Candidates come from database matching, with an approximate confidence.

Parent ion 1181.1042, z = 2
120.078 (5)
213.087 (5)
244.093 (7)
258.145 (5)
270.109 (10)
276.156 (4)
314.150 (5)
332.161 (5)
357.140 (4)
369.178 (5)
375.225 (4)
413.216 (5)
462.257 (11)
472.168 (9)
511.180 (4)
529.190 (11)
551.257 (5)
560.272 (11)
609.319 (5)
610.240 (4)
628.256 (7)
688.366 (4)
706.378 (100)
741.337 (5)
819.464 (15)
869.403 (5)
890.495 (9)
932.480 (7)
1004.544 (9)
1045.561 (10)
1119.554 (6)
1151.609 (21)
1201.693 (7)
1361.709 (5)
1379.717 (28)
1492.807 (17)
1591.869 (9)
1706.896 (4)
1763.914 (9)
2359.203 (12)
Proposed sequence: AAVGPDSGDVIS[Formyl]IFNALPFSVEK
Assignment confidence: probable
Competing matches: none in contention
Molecular formula: C107H165N25O35; Error: +1.6 ppm; Cleavages seen: 14 of 22; Source protein: Uncharacterized protein (MELA_02082, A0A564ZLG0); Position in protein: 496-518; Order taken from the database: A1-S7, S12-I13, E22-K23
Identified fragments: 706.378 is y6+, 1379.717 is y12+, 1151.609 is y10+, 1492.807 is y13+, 819.464 is y7+, 462.257 is y4+, 560.272 is internal-PFSVE, 270.109 is internal-GPD, 1004.544 is y9+, 472.168 is internal-PDSGD, 890.495 is y8+, 1763.914 is y16+, 1591.869 is y14+, 213.087 is internal-PD, 869.403 is b10+, 1361.709 is y12-H2O+, 120.078 is imm. F, 369.178 is internal-VGPD, 332.161 is internal-PFS, 609.319 is y5+, 258.145 is y2-H2O+, 314.150 is internal-PFS-H2O, 276.156 is y2+, 357.140 is internal-GPDS, 1706.896 is y15+, 688.366 is y6-H2O+, 375.225 is y3+

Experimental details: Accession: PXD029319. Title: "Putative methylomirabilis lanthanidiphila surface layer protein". The sample was prepared from Candidatus Methylomirabilis lanthanidiphila. The study asks what gives Methylomirabilis lanthanidiphila its polygonal cell shape and identifies its surface layer (S-layer) protein. S-layer patches were enriched from an anaerobic methane-oxidizing bioreactor enrichment culture by SDS boiling and ultracentrifugation, then digested in solution and analysed by shotgun proteomics, including a check for glycosylation. Sample details: material: enriched S-layer patches from bioreactor enrichment culture; medium: nitrite mineral medium with methane; extract: S-layer enrichment (SDS boiling, ultracentrifugation). The digestion used trypsin. The mass spectrometer used for acquisition was Q Exactive.